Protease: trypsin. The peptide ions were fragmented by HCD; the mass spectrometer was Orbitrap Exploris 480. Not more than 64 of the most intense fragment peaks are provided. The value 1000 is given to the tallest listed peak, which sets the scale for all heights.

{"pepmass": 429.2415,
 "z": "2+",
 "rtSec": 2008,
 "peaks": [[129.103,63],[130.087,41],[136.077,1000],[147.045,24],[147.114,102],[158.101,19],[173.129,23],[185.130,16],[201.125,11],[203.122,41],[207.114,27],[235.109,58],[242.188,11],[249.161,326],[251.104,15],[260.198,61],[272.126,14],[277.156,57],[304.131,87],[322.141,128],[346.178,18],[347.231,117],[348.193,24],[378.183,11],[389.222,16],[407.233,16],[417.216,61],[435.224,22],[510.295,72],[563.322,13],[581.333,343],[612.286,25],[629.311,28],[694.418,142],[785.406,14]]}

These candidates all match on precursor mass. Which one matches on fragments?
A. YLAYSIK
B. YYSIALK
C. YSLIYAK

A, that is, YLAYSIK. Matched b and y ions by option: 8 for A, 3 for B and 3 for C.

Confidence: 99%
Fragment annotation: 136.077 Y immonium; 581.333 y5; 249.161 a2; 694.418 y6; 322.141 int. AYS; 347.231 y3; 147.114 y1; 304.131 int. AYS-H2O; 510.295 y4; 129.103 y1-H2O; 260.198 y2; 235.109 int. AY; 277.156 b2; 130.087 y1-NH3; 207.114 int. AY-CO; 348.193 b3; 173.129 int. SI-CO; 435.224 int. LAYS; 185.130 int. LA; 251.104 int. YS; 563.322 y5-H2O; 201.125 int. SI; 242.188 y2-H2O